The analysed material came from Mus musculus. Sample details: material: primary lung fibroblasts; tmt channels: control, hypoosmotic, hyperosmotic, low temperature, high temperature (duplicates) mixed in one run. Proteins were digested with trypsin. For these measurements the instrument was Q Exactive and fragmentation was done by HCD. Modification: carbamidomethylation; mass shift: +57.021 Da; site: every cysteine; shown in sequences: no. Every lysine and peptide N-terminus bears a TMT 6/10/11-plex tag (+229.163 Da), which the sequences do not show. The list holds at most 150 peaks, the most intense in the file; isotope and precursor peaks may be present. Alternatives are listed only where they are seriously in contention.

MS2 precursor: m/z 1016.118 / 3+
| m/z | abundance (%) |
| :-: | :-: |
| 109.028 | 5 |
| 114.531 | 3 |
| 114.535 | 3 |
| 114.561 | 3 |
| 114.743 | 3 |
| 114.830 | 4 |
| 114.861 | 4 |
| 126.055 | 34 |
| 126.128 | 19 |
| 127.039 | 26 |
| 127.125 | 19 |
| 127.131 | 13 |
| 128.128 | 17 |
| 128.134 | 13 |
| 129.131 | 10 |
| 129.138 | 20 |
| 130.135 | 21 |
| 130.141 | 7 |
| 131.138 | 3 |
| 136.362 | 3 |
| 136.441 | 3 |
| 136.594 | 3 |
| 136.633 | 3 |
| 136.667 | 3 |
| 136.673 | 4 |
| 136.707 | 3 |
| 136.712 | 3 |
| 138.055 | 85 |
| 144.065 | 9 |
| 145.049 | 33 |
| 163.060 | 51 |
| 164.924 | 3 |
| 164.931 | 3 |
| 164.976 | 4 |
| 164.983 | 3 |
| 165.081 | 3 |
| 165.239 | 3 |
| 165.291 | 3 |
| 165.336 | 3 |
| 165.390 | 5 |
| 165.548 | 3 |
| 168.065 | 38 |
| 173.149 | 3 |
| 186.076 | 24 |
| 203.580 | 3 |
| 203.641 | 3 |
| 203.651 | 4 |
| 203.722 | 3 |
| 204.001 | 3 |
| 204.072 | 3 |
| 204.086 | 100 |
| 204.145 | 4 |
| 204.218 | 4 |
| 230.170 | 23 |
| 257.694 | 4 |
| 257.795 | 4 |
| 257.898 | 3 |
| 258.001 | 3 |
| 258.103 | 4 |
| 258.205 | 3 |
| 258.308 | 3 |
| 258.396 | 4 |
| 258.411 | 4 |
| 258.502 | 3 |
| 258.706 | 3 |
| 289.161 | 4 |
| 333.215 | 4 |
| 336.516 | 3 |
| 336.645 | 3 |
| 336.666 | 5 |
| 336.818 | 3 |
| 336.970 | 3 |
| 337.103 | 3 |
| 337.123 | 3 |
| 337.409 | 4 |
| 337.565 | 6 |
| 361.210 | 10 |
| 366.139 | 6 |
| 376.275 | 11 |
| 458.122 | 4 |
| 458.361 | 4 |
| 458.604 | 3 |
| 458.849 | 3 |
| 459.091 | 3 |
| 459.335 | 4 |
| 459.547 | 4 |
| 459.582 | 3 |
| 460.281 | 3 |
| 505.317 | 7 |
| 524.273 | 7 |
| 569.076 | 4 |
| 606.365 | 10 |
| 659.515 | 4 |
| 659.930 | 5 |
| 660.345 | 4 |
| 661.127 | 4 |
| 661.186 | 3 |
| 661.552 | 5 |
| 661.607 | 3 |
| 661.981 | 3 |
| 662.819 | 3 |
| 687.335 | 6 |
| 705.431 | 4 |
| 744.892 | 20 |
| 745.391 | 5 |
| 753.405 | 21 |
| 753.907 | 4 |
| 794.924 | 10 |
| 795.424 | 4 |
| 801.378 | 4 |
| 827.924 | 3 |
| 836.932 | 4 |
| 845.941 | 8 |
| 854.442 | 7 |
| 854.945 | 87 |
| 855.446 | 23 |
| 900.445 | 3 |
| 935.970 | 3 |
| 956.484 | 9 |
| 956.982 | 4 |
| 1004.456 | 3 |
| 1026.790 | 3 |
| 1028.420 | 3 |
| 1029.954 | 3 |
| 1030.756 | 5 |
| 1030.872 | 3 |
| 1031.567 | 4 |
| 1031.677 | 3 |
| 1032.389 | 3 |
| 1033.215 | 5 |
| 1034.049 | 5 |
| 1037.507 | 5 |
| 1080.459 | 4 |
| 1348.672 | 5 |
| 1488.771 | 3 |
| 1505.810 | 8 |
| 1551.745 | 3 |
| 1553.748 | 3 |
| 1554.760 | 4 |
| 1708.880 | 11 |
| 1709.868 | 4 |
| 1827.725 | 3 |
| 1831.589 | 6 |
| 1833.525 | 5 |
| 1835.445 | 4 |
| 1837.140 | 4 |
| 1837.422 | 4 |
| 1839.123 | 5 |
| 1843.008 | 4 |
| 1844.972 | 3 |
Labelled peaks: tag reporter = 126.128, tag reporter = 127.125, tag reporter = 127.131, tag reporter = 128.128, tag reporter = 128.134, tag reporter = 129.131, tag reporter = 129.138, tag reporter = 130.135, tag reporter = 130.141, tag reporter = 131.138, HexNAc fragment oxonium = 138.055, HexNAc fragment oxonium = 144.065, HexNAc-2H2O oxonium = 168.065, HexNAc-H2O oxonium = 186.076, HexNAc oxonium = 204.086, cleaved tag = 230.170, a1+ = 333.215, b1+ = 361.210, HexHexNAc oxonium = 366.139, y1+ = 376.275, y2+ = 505.317, b2+ = 524.273, y3+ = 606.365, b3+ = 687.335, y4+ = 705.431, Y0++ = 753.405, Y0++ iso1 = 753.907, b4+ = 801.378, Y1++ = 854.945, Y1++ iso1 = 855.446, b5+ = 900.445, Y2++ = 956.484, Y2++ iso1 = 956.982, Y3++ = 1037.507, Y0+ = 1505.810, Y1+ = 1708.880
Potential peptides:
1. MYYN(HexNAc2Hex7)VTEK: 90%
Modified residues: an N-glycan of composition HexNAc2Hex7 on N4
Chemical formula: C121[13C]8H206N14[15N]2O64S
Intensity explained: 54%
Bond coverage: 7 of 7
Species: Mus musculus
Neutral mass: 3045.332 Da